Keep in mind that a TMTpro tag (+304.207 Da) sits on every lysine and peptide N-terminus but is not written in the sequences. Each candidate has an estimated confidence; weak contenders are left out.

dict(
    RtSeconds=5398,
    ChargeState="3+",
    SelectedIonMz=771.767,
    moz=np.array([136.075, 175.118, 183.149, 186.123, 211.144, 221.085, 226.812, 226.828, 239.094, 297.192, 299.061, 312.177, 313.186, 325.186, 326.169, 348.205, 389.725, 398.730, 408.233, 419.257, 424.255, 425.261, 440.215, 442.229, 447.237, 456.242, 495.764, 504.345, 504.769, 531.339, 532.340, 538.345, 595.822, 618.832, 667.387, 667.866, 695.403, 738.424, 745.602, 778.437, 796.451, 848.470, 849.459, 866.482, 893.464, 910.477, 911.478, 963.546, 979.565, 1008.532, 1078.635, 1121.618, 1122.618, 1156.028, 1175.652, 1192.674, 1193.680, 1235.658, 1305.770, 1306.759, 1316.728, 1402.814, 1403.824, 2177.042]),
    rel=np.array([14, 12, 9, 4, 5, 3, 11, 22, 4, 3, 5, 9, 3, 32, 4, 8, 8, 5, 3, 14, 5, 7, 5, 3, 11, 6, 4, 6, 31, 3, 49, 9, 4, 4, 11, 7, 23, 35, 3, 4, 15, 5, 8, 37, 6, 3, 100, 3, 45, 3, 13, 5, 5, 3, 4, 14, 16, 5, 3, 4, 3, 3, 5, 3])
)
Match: NIYTDPLNVLQAELLHR - almost certain, 99%
Mods: only the fixed ones; Molecular formula: C98[13C]7H170N26[15N]2O30; Monoisotopic mass: 2312.2813 Da; Bond coverage: 16 of 16; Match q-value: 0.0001; Neutral mass: 2312.279 Da; Stretches of unproven order: none
Fragment annotation: 911.478 (b5); 532.340 (b2); 979.565 (y8); 866.482 (y7); 738.424 (y6); 325.186 (internal-PLN); 695.403 (b3); 1193.680 (y10+i); 796.451 (b4); 1192.674 (y10); 136.075 (immonium Y); 419.257 (b1); 1078.635 (y9); 175.118 (y1); 667.387 (y5); 538.345 (y4); 183.149 (internal-PL-CO); 312.177 (y2); 849.459 (y7-NH3); 425.261 (y3); 893.464 (b5-H2O); 504.345 (a2); 1122.618 (b7+i); 424.255 (internal-PLNV); 1121.618 (b7); 1235.658 (b8); 848.470 (y7-H2O); 440.215 (internal-DPLN); 211.144 (internal-PL); 1175.652 (y10-NH3); 326.169 (internal-DPL); 778.437 (b4-H2O); 1305.770 (y11); 442.229 (internal-LQAE); 313.186 (internal-LQA); 1402.814 (y12); 408.233 (y3-NH3); 1008.532 (b6)

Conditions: The proteins had been digested by trypsin. Measured on Orbitrap Fusion Lumos.